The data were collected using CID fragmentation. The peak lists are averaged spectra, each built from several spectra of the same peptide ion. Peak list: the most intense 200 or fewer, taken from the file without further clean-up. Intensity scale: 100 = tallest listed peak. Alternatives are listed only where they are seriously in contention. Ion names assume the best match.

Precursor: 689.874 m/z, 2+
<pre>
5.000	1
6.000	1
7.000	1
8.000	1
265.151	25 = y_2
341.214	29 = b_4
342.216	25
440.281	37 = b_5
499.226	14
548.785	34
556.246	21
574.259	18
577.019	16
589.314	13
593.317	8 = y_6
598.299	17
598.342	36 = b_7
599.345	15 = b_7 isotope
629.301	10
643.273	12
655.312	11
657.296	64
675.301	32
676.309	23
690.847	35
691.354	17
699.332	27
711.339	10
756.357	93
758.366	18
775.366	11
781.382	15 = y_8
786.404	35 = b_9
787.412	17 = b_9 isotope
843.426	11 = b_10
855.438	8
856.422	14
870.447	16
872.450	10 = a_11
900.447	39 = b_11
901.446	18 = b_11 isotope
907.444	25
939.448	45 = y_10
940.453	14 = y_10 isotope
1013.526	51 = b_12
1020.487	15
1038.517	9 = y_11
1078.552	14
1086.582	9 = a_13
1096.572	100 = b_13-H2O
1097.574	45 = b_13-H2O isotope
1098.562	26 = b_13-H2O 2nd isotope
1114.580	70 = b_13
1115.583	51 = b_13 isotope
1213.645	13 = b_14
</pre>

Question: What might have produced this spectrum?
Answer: AGVLVGTGMGGLTVF, very high, 99%

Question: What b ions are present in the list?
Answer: b4, b5, b7, b9, b10, b11, b12, b13 and b14.

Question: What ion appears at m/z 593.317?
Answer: The signal at m/z 593.317 is annotated y_6: the last 6 residues (GGLTVF), charge 1+.

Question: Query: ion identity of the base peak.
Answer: Ion b_13-H2O is the peak at m/z 1096.572: the first 13 residues (AGVLVGTGMGGLT), charge 1+ after loss of water.